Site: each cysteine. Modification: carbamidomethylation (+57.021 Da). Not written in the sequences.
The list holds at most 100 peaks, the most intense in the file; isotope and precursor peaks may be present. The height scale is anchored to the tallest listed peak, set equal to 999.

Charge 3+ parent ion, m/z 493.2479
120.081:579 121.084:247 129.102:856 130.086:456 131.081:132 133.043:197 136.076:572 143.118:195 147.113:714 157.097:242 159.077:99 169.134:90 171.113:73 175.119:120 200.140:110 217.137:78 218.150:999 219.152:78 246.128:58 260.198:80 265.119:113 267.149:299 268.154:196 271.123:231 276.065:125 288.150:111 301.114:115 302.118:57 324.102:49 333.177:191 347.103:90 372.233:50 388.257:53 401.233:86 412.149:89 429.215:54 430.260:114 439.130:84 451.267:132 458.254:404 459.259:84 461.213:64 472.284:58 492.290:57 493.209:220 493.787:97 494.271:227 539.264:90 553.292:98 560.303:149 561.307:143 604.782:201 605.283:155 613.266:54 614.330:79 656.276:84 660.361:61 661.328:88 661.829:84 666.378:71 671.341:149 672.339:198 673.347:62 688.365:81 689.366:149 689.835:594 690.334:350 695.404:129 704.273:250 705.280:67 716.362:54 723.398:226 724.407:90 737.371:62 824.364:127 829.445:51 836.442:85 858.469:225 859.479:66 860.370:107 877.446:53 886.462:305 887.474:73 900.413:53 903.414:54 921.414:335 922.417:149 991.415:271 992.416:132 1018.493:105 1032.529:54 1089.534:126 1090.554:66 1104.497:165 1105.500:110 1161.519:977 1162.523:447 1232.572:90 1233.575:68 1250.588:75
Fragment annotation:
129.102,a2
130.086,y1-NH3
133.043,imm(C(cam))
136.076,imm(Y)
147.113,y1
157.097,b2
200.140,y2-H2O
218.150,y2
219.152,y2 M+1
333.177,y3
347.103,int. CDA
401.233,int. LMR
429.215,int. PPAY
439.130,int. YCD
458.254,int. GLMR
459.259,int. GLMR M+1
461.213,y8²⁺
539.264,y9²⁺
604.782,y10²⁺
605.283,y10²⁺ M+1
656.276,y5
661.328,y11²⁺
661.829,y11²⁺ M+1
689.835,y12²⁺
690.334,y12²⁺ M+1
704.273,int. PPAYCD
705.280,int. PPAYCD M+1
824.364,y7
903.414,y8-H2O
921.414,y8
922.417,y8 M+1
Rank 1: VGLMRPPAYCDAK
Confidence in the match: confident, 99%
Elemental formula: C64H104N18O18S2; Calculated mass: 1476.7217 Da; Precursor error: +0.1 ppm; Matched intensity: 45%; Cleavages seen: 10 of 12; Measured neutral mass: 1476.722 Da; Residues the ladder does not order: P7-A8, Y9-C10

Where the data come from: Sample organism: Homo sapiens. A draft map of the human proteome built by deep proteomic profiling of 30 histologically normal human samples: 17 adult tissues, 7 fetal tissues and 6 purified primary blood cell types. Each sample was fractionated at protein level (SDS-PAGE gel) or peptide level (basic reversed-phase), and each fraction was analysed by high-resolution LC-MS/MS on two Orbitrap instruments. Fragmented using HCD.